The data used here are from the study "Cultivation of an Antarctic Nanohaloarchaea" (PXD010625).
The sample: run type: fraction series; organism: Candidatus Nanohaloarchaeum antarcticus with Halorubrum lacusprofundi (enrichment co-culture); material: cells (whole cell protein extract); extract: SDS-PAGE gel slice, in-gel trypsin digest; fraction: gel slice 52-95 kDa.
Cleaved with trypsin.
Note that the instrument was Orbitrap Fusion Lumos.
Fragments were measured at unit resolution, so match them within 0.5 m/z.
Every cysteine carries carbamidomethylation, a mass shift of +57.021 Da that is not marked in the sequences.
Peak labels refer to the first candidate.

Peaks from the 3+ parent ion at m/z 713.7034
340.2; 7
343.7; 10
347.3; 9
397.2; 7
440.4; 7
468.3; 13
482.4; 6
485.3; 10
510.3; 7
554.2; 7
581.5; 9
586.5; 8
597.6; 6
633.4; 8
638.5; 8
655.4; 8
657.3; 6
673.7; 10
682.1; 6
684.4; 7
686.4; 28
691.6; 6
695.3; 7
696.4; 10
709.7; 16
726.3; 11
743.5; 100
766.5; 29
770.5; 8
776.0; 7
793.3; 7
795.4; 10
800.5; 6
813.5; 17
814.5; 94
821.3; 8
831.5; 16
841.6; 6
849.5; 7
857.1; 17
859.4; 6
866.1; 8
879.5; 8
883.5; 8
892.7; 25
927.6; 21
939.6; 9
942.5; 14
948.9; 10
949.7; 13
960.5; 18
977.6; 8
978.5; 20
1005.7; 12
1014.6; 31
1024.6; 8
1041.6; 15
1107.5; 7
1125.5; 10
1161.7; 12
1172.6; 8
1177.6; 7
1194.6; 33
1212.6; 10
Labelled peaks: 347.3 -> y3 +ISK, 686.4 -> y6 +PEI, 743.5 -> y7 +G, 814.5 -> y8 +A, 927.6 -> y9 +I, 1014.6 -> y10 +S, 1161.7 -> y11 +F, 581.5 -> y11²⁺, 892.7 -> y17²⁺, 949.7 -> y18²⁺ +N, 485.3 -> b5, 586.5 -> b6 +T, 978.5 -> b10, 1125.5 -> b11 +F, 1212.6 -> b12 +S, 776.0 -> b16²⁺, 883.5 -> y17-H2O²⁺, 468.3 -> b5-NH3, 813.5 -> b9-H2O, 960.5 -> b10-H2O, 1107.5 -> b11-H2O, 1194.6 -> b12-H2O, 726.3 -> b8-H2O or y7-NH3, 831.5 -> b9 or b17-H2O²⁺
Candidates:
- AVANETSASFFSIAGPEIISK (0.99)
Mods: none
Calculated mass: 2138.0895 Da
Bonds covered: 12 of 20
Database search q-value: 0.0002